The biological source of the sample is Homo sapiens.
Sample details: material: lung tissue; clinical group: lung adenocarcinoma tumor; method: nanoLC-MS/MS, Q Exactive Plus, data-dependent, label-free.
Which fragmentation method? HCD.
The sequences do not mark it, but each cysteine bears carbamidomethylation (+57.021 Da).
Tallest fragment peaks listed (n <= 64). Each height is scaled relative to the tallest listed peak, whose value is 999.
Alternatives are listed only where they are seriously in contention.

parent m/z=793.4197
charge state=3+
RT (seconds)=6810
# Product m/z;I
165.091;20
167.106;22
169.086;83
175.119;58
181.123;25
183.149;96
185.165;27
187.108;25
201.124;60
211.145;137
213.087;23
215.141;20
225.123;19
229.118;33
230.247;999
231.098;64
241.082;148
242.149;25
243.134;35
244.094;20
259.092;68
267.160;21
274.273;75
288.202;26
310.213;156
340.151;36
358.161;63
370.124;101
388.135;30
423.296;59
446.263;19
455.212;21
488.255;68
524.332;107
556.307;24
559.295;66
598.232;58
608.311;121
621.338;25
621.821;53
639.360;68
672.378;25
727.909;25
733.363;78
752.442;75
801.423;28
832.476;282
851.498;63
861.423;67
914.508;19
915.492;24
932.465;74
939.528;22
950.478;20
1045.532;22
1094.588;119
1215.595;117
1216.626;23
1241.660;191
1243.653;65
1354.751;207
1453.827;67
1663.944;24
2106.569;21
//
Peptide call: EEELDVPLVLFNEVLDHVLR
ID confidence: near certain
Other possibilities: none in contention
Mods: none
Monoisotopic mass: 2377.2529 Da
Matched intensity: 44%
Bond coverage: 14 of 19
Protein: Cytoplasmic dynein 1 heavy chain 1 (DYNC1H1, Q14204)
Residues whose order the peaks leave open: D5-V6, P7-L8, N12-E13, H17-V18
Fragment ions: 175.119 is y1, 231.098 is a2, 241.082 is b2-H2O, 259.092 is b2, 288.202 is y2, 310.213 is int VPL, 340.151 is int ELD-H2O, 358.161 is int ELD, 370.124 is b3-H2O, 388.135 is b3, 423.296 is int PLVL, 524.332 is y4, 598.232 is b5-H2O, 621.338 is y10^2, 639.360 is y5, 752.442 is y6, 832.476 is y14^2, 851.498 is y7, 939.528 is y16^2, 1094.588 is y9, 1241.660 is y10, 1354.751 is y11, 1453.827 is y12, 1663.944 is y14